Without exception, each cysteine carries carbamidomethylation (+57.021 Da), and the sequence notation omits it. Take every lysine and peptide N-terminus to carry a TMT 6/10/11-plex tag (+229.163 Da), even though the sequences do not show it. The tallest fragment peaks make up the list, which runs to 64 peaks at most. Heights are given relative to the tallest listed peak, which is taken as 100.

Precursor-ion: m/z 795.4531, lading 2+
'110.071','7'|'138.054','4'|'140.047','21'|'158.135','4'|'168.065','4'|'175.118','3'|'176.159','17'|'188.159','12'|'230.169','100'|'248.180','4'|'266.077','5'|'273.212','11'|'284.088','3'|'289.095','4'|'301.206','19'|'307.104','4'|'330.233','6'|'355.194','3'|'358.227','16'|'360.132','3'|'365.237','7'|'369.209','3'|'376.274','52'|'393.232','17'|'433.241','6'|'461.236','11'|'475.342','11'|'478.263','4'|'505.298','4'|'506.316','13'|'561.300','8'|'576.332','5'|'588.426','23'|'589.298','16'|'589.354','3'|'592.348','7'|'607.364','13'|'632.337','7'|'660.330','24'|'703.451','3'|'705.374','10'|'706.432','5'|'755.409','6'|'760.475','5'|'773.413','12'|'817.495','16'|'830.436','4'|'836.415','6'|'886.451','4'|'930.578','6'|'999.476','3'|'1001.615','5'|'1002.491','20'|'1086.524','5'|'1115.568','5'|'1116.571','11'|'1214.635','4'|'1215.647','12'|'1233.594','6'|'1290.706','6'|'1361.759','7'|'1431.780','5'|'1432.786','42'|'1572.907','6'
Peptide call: ACQALGGDLVK (prob. 90%)
PTMs: only the fixed ones; Elemental formula: C63[13C]8H122N16[15N]2O20S; Precursor error: -6.0 ppm; Intensity explained: 54%; Bond coverage: 10 of 10; Observed mass: 1588.892 Da; Order not shown by the fragments: none
Explained peaks:
376.274  y1
475.342  y2
588.426  y3
703.451  y4
760.475  y5
817.495  y6
930.578  y7
1001.615  y8
301.206  b1
461.236  b2
589.298  b3
660.330  b4
773.413  b5
830.436  b6
1002.491  b8
1115.568  b9
1214.635  b10
755.409  b5-H2O
273.212  a1
433.241  a2
561.300  a3
632.337  a4
360.132  CQA internal
230.169  cleaved tag

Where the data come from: organism=Nematostella vectensis. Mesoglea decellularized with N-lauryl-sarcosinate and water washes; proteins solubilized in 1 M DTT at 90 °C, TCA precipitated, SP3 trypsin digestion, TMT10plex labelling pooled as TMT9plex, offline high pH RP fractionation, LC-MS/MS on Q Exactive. The sample: material: decellularized mesoglea (extracellular matrix). Protease used: trypsin. The spectra were recorded on Q Exactive.